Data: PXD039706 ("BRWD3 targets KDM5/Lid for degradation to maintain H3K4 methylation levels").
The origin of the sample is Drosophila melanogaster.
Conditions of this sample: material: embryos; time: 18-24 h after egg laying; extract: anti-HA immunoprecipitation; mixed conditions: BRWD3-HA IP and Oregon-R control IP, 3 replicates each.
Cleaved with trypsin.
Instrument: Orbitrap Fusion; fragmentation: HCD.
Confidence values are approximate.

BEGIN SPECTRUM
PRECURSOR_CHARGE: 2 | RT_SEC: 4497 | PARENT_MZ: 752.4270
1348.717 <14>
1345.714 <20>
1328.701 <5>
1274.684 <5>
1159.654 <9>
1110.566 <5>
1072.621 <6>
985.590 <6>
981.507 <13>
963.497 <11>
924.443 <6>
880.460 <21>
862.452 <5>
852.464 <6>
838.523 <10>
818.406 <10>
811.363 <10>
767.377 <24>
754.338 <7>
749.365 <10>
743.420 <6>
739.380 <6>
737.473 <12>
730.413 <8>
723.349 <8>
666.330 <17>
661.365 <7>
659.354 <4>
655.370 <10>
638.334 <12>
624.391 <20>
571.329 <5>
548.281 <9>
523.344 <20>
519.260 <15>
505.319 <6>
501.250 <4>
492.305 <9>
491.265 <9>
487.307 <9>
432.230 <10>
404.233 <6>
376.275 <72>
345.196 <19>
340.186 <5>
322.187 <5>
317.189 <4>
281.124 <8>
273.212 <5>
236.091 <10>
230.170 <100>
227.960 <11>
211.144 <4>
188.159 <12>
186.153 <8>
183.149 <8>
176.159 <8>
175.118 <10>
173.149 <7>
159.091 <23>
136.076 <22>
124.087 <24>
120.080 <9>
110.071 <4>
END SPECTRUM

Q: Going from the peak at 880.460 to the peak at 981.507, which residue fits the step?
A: Delta = 101.047; match: threonine (T) (residue mass 101.048).

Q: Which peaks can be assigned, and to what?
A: 230.17 is tag ion | 376.28 is y1 | 767.38 is b5 | 880.46 is b6 | 523.34 is y2 | 624.39 is y3 | 345.20 is b1 | 666.33 is b4 | 519.26 is b3 | 981.51 is b7 | 737.47 is y4 | 638.33 is a4 | 963.50 is b7-18 | 838.52 is y5 | 432.23 is b2 | 749.37 is b5-18 | 120.08 is imm F | 1159.65 is y8 | 491.27 is a3 | 852.46 is a6 | 743.42 is parent-18^2 | 985.59 is y6 | 739.38 is a5 | 1072.62 is y7 | 404.23 is a2 | 571.33 is y8-18^2 | 862.45 is b6-18 | 1110.57 is b8-18 | 501.25 is b3-18

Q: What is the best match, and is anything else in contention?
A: [TMT6plex]-DSSFTLTFK[TMT6plex] (0.99)

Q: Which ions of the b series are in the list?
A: b1, b2, b3, b4, b5, b6 and b7.

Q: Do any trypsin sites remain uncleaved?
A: It has none.